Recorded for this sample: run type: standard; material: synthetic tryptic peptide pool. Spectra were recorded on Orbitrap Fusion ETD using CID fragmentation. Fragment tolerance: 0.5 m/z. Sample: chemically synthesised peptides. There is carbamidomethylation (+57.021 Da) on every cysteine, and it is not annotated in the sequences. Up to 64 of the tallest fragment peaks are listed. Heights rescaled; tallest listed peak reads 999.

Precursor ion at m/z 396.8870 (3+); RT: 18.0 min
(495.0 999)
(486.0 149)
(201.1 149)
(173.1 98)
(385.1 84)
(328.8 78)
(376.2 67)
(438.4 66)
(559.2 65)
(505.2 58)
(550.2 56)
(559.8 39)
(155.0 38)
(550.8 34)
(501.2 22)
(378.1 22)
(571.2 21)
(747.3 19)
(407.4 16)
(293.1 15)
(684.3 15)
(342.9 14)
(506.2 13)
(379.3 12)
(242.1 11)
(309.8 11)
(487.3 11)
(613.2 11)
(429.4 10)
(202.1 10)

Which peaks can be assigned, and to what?
m/z 173.1: a_2
m/z 201.1: b_2
m/z 376.2: y_3
m/z 438.4: y_7²⁺
m/z 486.0: y_8-H2O²⁺
m/z 495.0: y_8²⁺
m/z 505.2: y_4
m/z 506.2: y_4+i
m/z 550.2: y_9-H2O²⁺
m/z 559.2: y_9²⁺
m/z 571.2: b_5
m/z 684.3: b_6

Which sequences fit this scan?
  AELKEIETQK (very high)